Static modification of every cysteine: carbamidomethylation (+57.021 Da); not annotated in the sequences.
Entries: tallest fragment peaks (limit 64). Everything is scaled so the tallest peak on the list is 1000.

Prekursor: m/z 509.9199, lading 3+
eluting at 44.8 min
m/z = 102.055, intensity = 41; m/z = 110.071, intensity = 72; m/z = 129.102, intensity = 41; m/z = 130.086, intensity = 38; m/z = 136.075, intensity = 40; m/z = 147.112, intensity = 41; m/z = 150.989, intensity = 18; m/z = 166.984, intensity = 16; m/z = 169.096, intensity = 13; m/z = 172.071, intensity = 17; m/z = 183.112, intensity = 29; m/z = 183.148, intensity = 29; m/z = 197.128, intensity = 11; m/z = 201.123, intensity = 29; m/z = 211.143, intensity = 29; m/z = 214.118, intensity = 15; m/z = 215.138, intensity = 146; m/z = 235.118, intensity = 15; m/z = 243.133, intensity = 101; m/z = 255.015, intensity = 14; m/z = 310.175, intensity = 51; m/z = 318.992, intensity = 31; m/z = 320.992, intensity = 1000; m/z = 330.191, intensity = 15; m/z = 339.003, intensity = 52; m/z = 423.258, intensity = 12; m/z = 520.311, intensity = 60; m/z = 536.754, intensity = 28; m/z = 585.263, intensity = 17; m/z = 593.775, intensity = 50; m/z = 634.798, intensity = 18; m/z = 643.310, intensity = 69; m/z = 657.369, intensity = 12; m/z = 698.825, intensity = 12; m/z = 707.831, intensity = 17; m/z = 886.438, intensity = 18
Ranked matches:
#1 LEVNGENDHPLYK, probability 0.99
Chemical formula: C67H102N18O23; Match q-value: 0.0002; Measured neutral mass: 1526.738 Da
Peak identities: 102.055 immonium E | 110.071 immonium H | 129.102 y1-H2O | 130.086 y1-NH3 | 136.075 immonium Y | 147.112 y1 | 215.138 a2 | 243.133 b2 | 310.175 y2 | 423.258 y3 | 520.311 y4 | 536.754 y9^2 | 585.263 y10-NH3^2 | 593.775 y10^2 | 634.798 y11-NH3^2 | 643.310 y11^2 | 657.369 y5 | 698.825 y12-H2O^2 | 707.831 y12^2 | 886.438 y7

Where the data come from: The sample was prepared from Brugia malayi. Conditions of this sample: material: whole worms; time: adult female; treatment: PNGase F deglycosylation in 18O water; extract: total tryptic peptides (no enrichment). Proteins were subjected to digestion with trypsin. Instrument = Q Exactive; fragmentation = HCD.